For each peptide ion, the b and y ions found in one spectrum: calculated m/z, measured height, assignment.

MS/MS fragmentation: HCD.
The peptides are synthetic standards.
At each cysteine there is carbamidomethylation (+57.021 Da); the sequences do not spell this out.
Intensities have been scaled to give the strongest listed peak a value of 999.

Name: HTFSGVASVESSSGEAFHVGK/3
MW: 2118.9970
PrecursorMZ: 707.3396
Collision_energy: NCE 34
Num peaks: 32
147.113 902 y1
204.134 472 y2
239.114 666 b2
303.203 402 y3
315.156 153 b6(2+)
350.674 194 b7(2+)
386.182 69 b3
394.190 250 b8(2+)
422.719 69 y8(2+)
440.262 680 y4
443.725 42 b9(2+)
466.235 166 y9(2+)
473.214 83 b4
508.246 111 b10(2+)
509.751 69 y10(2+)
530.236 513 b5
553.267 69 y11(2+)
587.330 347 y5
629.304 999 b6
658.367 389 y6
667.323 153 y13(2+)
700.341 749 b7
746.357 97 y15(2+)
787.373 985 b8
844.431 541 y8
886.442 264 b9
931.463 472 y9
1015.484 180 b10
1018.495 375 y10
1105.527 597 y11
1234.570 347 y12
1491.707 69 y15

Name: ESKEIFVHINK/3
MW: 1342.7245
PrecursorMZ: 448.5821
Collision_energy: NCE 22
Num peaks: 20
147.113 235 y1
217.082 59 b2
256.153 705 y4(2+)
261.156 176 y2
305.687 294 y5(2+)
374.240 470 y3
379.221 235 y6(2+)
435.763 353 y7(2+)
474.219 118 b4
485.753 176 b8(2+)
500.285 235 y8(2+)
511.299 999 y4
542.295 59 b9(2+)
564.332 411 y9(2+)
587.304 118 b5
599.317 647 b10(2+)
607.848 176 y10(2+)
610.367 353 y5
734.372 176 b6
757.436 118 y6

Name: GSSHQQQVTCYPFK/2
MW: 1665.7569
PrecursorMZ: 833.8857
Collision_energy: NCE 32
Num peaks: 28
147.113 190 y1
294.181 170 y2
369.152 250 b4
377.167 20 b7(2+)
391.234 999 y3
426.702 30 b8(2+)
477.225 30 b9(2+)
497.210 320 b5
554.297 220 y4
557.241 30 b10(2+)
625.269 170 b6
687.299 20 b12(2+)
714.328 130 y5
718.343 240 y11(2+)
753.327 230 b7
761.859 50 y12(2+)
805.375 10 y13(2+)
815.376 320 y6
852.396 170 b8
914.444 180 y7
953.444 80 b9
1042.503 160 y8
1113.474 110 b10
1170.561 230 y9
1276.537 210 b11
1298.620 160 y10
1373.590 10 b12
1435.679 10 y11

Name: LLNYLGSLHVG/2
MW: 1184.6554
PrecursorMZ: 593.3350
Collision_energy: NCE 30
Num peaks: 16
175.108 40 y2
227.175 789 b2
312.167 569 y3
341.218 679 b3
423.229 10 y8(2+)
425.251 110 y4
504.282 240 b4
506.285 20 b9(2+)
512.283 130 y5
536.793 30 y10(2+)
569.304 999 y6
617.366 40 b5
682.388 769 y7
845.452 380 y8
959.495 899 y9
1072.579 130 y10

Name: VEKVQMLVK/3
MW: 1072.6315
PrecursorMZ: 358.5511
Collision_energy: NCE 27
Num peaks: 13
147.113 999 y1
229.118 93 b2
246.181 319 y2
357.213 62 b3
359.220 155 y6(2+)
359.265 288 y3
423.267 463 y7(2+)
487.789 412 y8(2+)
490.306 258 y4
584.340 51 b5
618.364 350 y5
715.381 72 b6
717.433 659 y6

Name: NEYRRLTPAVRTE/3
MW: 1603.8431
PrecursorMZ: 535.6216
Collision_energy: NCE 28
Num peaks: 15
148.060 176 y1
244.093 147 b2
249.108 176 y2
336.687 705 y6(2+)
360.183 323 b5(2+)
416.725 118 b6(2+)
467.249 382 b7(2+)
504.278 118 y4
521.804 147 y9(2+)
551.294 147 b9(2+)
575.315 147 y5
600.828 206 b10(2+)
672.367 999 y6
773.415 147 y7
886.499 88 y8

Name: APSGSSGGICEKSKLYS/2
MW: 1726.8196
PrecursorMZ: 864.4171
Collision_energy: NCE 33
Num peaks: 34
169.097 779 b2
256.129 370 b3
269.113 330 y2
313.151 360 b4
400.183 250 b5
487.215 140 b6
510.292 360 y4
544.236 130 b7
597.324 290 y5
601.258 250 b8
609.775 110 b13(2+)
664.829 150 y12(2+)
673.822 719 b14(2+)
708.345 90 y13(2+)
714.342 370 b9
725.419 240 y6
730.364 999 b15(2+)
736.856 190 y14(2+)
780.372 200 y15(2+)
811.896 689 b16(2+)
828.898 649 y16(2+)
854.462 130 y7
874.372 110 b10
1003.415 220 b11
1014.492 440 y8
1131.510 200 b12
1184.598 160 y10
1218.542 100 b13
1241.620 250 y11
1328.651 260 y12
1346.637 170 b14
1415.683 190 y13
1472.705 190 y14
1559.737 370 y15

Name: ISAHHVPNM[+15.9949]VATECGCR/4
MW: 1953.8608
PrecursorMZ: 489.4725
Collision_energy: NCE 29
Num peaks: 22
175.119 70 y1
201.123 50 b2
276.604 80 y4(2+)
323.177 40 b6(2+)
335.164 220 b9(3+)
391.650 30 y6(2+)
392.171 559 y3
409.219 30 b4
428.725 390 b8(2+)
502.243 999 b9(2+)
546.278 110 b5
551.777 380 b10(2+)
552.202 779 y4
587.295 230 b11(2+)
637.819 90 b12(2+)
645.347 250 b6
681.244 210 y5
702.340 30 b13(2+)
782.292 380 y6
842.361 120 y14(2+)
853.329 70 y7
1003.478 30 b9

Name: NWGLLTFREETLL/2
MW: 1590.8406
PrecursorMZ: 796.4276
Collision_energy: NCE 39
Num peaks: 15
132.102 50 y1
245.186 90 y2
301.130 999 b2
358.151 709 b3
471.235 80 b4
584.319 20 b5
760.420 100 y6
907.488 150 y7
1008.536 460 y8
1117.579 10 b9
1121.620 420 y9
1234.704 120 y10
1246.621 60 b10
1291.726 569 y11
1347.669 30 b11

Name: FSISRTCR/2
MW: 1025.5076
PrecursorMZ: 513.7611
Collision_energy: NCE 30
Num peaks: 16
175.119 999 y1
235.108 699 b2
296.653 71 y4(2+)
335.150 114 y2
340.169 114 y5(2+)
348.192 29 b3
396.711 243 y6(2+)
435.224 57 b4
436.197 371 y3
440.227 328 y7(2+)
591.325 157 b5
679.330 86 y5
692.373 57 b6
792.414 57 y6
852.403 328 b7
879.447 43 y7

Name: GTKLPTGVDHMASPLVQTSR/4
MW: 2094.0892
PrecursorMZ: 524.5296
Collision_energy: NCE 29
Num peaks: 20
159.076 40 b2
175.119 80 y1
246.132 50 y4(2+)
262.151 90 y2
287.171 50 b3
295.666 60 y5(2+)
363.199 370 y3
400.255 180 b4
464.903 30 b14(3+)
491.257 999 y4
499.921 20 y14(3+)
569.290 70 b11(2+)
590.326 519 y5
604.808 70 b12(2+)
648.324 909 b13(2+)
696.851 110 b14(2+)
703.410 40 y6
720.867 20 y13(2+)
753.393 569 b15(2+)
802.927 50 b16(2+)

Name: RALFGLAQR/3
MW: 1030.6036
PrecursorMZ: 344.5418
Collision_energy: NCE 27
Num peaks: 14
175.119 160 y1
187.611 40 y3(2+)
228.146 70 b2
244.153 30 y4(2+)
244.653 10 b4(2+)
303.178 230 y2
341.230 569 b3
374.215 999 y3
487.299 160 y4
488.298 170 b4
544.320 420 y5
545.319 989 b5
658.404 110 b6
691.389 20 y6

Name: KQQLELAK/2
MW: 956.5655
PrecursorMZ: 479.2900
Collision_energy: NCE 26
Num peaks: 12
147.113 553 y1
218.150 178 y2
257.161 107 b2
314.177 36 b5(2+)
331.234 161 y3
406.237 71 b7(2+)
573.361 125 y5
627.346 161 b5
701.419 678 y6
740.430 214 b6
811.467 375 b7
829.478 999 y7